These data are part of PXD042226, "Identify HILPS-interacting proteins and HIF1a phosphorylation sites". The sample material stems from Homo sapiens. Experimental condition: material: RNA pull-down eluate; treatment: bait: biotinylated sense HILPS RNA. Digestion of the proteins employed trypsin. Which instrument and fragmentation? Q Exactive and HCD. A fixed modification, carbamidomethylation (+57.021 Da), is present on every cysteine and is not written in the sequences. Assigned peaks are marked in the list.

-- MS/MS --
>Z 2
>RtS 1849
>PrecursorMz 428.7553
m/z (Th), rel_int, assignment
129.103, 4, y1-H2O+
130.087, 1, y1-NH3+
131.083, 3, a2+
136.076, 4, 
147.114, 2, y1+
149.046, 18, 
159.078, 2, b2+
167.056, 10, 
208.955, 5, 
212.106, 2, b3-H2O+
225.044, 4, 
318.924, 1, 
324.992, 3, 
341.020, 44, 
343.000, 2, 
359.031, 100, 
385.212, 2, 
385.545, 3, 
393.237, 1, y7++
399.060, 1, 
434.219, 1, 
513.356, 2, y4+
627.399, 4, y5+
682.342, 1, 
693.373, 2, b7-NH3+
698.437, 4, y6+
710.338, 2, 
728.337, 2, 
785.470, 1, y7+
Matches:
  ASANLRPK (high)
Modified residues: none; Calculated monoisotopic mass: 855.4926 Da; Bonds covered: 5 of 7; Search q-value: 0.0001; Protein match: General transcription factor 3C polypeptide 1 (GTF3C1, Q12789); Species: Homo sapiens; Neutral mass: 855.496 Da